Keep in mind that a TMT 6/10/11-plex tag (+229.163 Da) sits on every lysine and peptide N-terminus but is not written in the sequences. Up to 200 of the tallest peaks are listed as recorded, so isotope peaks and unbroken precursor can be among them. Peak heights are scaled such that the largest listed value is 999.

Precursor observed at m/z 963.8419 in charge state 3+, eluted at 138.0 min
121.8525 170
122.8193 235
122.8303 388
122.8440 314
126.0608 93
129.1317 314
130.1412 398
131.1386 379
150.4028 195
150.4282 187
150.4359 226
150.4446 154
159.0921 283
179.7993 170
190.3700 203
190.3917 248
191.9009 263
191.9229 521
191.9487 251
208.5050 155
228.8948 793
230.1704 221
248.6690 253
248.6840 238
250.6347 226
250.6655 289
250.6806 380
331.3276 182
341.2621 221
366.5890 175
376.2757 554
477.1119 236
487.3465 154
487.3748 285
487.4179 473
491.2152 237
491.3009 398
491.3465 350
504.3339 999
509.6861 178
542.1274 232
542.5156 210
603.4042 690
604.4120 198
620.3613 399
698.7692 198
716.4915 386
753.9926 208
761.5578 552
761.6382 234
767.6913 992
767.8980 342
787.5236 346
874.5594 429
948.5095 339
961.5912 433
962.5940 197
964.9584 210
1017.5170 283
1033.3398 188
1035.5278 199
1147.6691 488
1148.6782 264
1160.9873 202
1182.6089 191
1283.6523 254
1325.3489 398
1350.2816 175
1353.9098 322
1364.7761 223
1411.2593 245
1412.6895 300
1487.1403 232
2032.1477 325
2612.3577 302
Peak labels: y1 376.2757, y2 504.3339, y3 603.4042, y4 716.4915, y5 787.5236, y6 874.5594, y7 961.5912, y8 1147.6691, b3 620.3613, b7 948.5095, b8 1035.5278, b9 1182.6089, b10 1283.6523, b11 1412.6895, b8-H2O 1017.5170, imm. W 159.0921, intact tag 230.1704, reporter 129.1317, reporter 130.1412, reporter 131.1386, y3 13C 604.4120, y7 13C 962.5940, y8 13C 1148.6782
Likeliest peptide: YLNPSGSSFTESSGVWSSALVQK (high)
Molecular formula: C124[13C]8H203N29[15N]2O41
Theoretical neutral mass: 2888.4962 Da
Order taken from the database: Y1-N3, P4-S7, S12-V15

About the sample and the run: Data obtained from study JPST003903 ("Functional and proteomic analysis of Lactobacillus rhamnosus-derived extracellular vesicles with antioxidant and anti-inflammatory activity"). Organism(s): Lacticaseibacillus rhamnosus. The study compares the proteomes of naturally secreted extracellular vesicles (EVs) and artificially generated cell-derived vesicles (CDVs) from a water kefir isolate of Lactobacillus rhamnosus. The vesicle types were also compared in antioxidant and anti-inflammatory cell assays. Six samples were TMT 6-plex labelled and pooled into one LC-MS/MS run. Conditions of this sample: strain: BS-Pro-8 (KCTC 15876BP); material: bacterial vesicles (extracellular vesicles and cell-derived vesicles, pooled); method: TMT 6-plex, nano-LC C18, Orbitrap Exploris 480; tmt channels: extracellular vesicles and cell-derived vesicles. The digesting enzyme was trypsin. The fragmentation method was HCD.